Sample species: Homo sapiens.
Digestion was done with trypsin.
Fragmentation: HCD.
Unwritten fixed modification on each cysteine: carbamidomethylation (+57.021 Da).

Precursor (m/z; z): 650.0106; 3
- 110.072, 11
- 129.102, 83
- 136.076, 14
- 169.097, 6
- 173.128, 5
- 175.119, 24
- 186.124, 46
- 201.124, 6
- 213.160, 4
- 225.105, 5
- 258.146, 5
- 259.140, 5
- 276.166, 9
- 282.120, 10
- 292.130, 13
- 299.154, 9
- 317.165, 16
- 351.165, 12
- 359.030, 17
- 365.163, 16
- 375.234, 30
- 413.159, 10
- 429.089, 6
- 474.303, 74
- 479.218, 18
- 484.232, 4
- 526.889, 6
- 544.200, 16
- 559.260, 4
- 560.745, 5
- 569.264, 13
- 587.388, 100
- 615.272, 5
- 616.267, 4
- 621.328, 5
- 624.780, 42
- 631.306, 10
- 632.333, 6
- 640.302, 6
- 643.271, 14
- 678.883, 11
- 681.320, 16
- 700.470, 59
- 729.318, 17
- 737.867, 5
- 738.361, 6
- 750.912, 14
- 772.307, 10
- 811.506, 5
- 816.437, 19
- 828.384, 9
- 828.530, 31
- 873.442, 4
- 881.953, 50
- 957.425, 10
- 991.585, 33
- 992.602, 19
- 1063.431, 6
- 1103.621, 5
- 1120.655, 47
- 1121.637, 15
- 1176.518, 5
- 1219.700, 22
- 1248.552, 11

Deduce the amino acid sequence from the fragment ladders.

The 3+ precursor ion, m/z 650.0106, has neutral mass 1947.010 Da.

y-ion series, C-terminus onward, starting at 19.018 (water plus a proton):
y1 175.119: +156.101 = R
y2 276.166: +101.047 = T
y3 375.234: +99.068 = V
y4 474.303: +99.069 = V
y5 587.388: +113.085 = L/I
y6 700.470: +113.082 = L/I
y7 828.530: +128.060 = Q
y8 991.585: +163.055 = Y
y10 1219.700: +228.115 = possibly D + L/I, or E + V
Whole peptide (MH+) minus the last y ion: 728.32 = an open gap

b series read N-terminus first; origin at a proton (1.007):
b2 186.124: +185.117 = possibly G + K
b3 317.165: +131.041 = M
b ion 729.318: +412.153 = an open gap
b ion 828.384: +99.066 = V
b ion 957.425: +129.041 = E
b ion 1248.552: +291.127 = possibly Q + Y

The steps fix <185.117>M<412.153>VEYQLLVVTR, where a mass stands for residues that they leave open. L stands for leucine or isoleucine, which have the same mass.

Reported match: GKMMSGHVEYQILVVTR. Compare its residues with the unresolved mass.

185.117: GK, 185.116 by calculation
412.153: MSGH, 412.153 by calculation
Total: 1947.007 Da calculated, 1947.010 Da from the precursor.

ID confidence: 0.99
Peak labels:
110.072  imm H
136.076  imm Y
169.097  b2-NH3
173.128  int(VT-CO)
175.119  y1
186.124  b2
201.124  int(VT)
213.160  int(LV)
259.140  y2-NH3
276.166  y2
282.120  int(SGH)
292.130  int(YQ)
299.154  b3-H2O
317.165  b3
365.163  b7++
375.234  y3
413.159  int(MSGH)
474.303  y4
479.218  b9++
560.745  b10++
587.388  y5
616.267  b11-NH3++
624.780  b11++
678.883  y11++
681.320  b12++
700.470  y6
729.318  b7
737.867  b13++
750.912  y13++
811.506  y7-NH3
816.437  y14++
828.384  b8
828.530  y7
873.442  y15-NH3++
881.953  y15++
957.425  b9
991.585  y8
1103.621  y9-NH3
1219.700  y10
1248.552  b11